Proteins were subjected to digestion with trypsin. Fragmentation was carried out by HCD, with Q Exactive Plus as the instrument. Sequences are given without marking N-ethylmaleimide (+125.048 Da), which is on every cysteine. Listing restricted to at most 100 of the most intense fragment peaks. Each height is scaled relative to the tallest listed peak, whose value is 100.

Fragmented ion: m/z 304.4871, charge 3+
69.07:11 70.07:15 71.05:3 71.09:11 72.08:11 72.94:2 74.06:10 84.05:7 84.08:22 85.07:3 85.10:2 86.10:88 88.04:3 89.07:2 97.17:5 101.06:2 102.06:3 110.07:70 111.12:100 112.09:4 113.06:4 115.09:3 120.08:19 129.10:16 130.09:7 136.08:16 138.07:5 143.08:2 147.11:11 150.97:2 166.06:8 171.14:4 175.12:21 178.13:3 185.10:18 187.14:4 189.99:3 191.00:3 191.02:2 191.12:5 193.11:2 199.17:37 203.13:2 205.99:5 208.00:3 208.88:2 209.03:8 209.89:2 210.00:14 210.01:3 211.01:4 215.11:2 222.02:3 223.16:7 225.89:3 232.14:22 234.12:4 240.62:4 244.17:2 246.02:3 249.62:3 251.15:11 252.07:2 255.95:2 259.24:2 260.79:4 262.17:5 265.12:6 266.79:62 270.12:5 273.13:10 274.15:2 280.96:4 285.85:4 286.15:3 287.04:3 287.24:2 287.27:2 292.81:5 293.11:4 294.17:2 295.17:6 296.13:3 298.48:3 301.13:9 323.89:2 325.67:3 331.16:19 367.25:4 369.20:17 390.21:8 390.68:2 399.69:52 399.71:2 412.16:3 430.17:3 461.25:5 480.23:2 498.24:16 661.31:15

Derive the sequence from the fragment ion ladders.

Neutral precursor mass: 910.439 Da, from m/z 304.4871 at charge 3+.

y series, read from the C-terminus, beginning at water plus a proton (19.018):
y1 175.12: +156.10 = R
y2 232.14: +57.02 = G
y3 369.20: +137.06 = H
y4 498.24: +129.04 = E
y5 661.31: +163.07 = Y
Last y -> MH+ (whole peptide): 250.14 = a gap that could be H + L/I

Sequence with mass gaps: (250.14 Da)YEHGR.

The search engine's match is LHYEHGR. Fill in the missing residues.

250.14: LH, 250.143 by calculation
Its calculated mass is 910.441 Da, and the precursor gives 910.439.

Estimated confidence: very strong
Identified fragments:
- imm E-H2O, 84.05
- imm L/I, 86.10
- imm E, 102.06
- imm H, 110.07
- imm R-NH3, 112.09
- imm Y, 136.08
- y1, 175.12
- y3²⁺, 185.10
- y2-NH3, 215.11
- a2, 223.16
- y2, 232.14
- y4-H2O²⁺, 240.62
- y4²⁺, 249.62
- b2, 251.15
- y6³⁺, 266.79
- precursor-H2O³⁺, 298.48
- y5²⁺, 331.16
- y3, 369.20
- y6-H2O²⁺, 390.68
- y6²⁺, 399.69
- int HYE-H2O, 412.16
- int HYE, 430.17
- y4-H2O, 480.23
- y4, 498.24
- y5, 661.31